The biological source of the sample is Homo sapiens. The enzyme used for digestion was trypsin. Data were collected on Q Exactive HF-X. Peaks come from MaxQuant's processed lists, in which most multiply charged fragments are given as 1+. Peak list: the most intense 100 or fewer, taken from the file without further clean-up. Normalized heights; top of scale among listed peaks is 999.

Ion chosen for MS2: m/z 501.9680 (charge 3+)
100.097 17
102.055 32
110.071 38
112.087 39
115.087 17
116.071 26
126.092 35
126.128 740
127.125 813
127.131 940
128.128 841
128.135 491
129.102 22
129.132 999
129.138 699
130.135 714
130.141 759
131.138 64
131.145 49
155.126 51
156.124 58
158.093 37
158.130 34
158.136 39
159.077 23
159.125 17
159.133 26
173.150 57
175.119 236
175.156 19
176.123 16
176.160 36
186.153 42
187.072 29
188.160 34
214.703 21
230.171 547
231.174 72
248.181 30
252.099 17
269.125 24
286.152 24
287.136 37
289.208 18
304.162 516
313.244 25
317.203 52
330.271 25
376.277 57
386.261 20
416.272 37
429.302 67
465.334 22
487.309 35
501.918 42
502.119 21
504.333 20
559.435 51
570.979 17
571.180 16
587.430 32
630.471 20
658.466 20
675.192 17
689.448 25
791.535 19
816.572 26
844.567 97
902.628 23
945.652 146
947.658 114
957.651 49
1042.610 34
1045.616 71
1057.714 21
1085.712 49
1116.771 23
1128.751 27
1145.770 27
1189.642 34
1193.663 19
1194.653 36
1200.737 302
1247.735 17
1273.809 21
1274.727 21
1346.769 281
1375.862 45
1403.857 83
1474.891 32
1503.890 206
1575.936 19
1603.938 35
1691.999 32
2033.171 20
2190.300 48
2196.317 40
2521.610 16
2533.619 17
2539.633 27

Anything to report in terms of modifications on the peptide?
Yes, namely a TMT 6/10/11-plex tag on the N-terminus and a TMT 6/10/11-plex tag on K4.

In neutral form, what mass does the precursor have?
Result 1502.882 Da; calc: (m/z − 1.00728) × 3.

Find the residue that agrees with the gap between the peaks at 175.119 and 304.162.
They sit 129.043 apart, and that matches glutamate (E) (residue mass 129.043).

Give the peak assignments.
reporter ion = 129.13, reporter ion = 127.13, reporter ion = 128.13, reporter ion = 127.13, reporter ion = 130.14, reporter ion = 126.13, reporter ion = 130.14, reporter ion = 129.14, whole tag = 230.17, y2 = 304.16, reporter ion = 128.14, b7 = 1200.74, y1 = 175.12, prec = 1503.89, b4 = 844.57, whole tag 13C = 231.17, reporter ion = 131.14, b1 = 317.20, reporter ion = 131.15, b6 = 1085.71, b5 = 957.65, imm R-NH3 = 112.09, y2-NH3 = 287.14, b2 = 416.27, y1-NH3 = 158.09, b3 = 487.31, imm E = 102.06, a4 = 816.57, y2-H2O = 286.15, a6 = 1057.71, a1 = 289.21, y1 13C = 176.12

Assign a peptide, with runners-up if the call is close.
[+229.1629]-SVAK[+229.1629]LQDER (0.99)

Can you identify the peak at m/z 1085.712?
The ion at m/z 1085.712 is b6, corresponding to the first 6 residues (SVAKLQ), charge 1+.

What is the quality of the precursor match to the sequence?
Since the calculated m/z is 501.9680, the error works out to 0.0 ppm.

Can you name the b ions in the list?
b1, b2, b3, b4, b5, b6 and b7.

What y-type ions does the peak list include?
y1 and y2.